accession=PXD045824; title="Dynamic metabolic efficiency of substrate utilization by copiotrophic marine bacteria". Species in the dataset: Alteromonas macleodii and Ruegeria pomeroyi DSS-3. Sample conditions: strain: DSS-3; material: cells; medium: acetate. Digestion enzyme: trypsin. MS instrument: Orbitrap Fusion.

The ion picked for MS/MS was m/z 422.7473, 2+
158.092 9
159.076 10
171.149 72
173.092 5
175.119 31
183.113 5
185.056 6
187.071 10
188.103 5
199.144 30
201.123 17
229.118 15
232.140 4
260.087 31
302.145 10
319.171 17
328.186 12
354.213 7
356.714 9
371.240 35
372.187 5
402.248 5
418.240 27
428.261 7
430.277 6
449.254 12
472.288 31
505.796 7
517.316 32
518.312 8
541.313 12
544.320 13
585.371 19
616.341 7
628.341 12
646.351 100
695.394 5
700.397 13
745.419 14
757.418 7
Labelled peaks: 175.119 (y1 +R), 232.140 (y2 +G), 319.171 (y3 +S), 418.240 (y4 +V), 646.351 (y6 +EV), 745.419 (y7 +V), 199.144 (b2 +VV), 328.186 (b3 +E), 158.092 (y1-NH3), 302.145 (y3-NH3), 628.341 (y6-H2O), 171.149 (a2), 201.123 (int. VE-CO), 229.118 (int. VE)
Possible peptides: {"VVEVVSGR": "99%"}
Mods: none | Formula: C36H65N11O12 | Error: -1.6 ppm | Intensity explained: 54% | Bond coverage: 7 of 7 | Observed mass: 843.480 Da | Residues the ladder does not order: none
Another precursor seems to contribute: SGDLTPVR, 2+, precursor 422.73. Ions: 260.087 (b3), 371.240 (y3), 472.288 (y4), 585.371 (y5), 700.397 (y6), 757.418 (y7)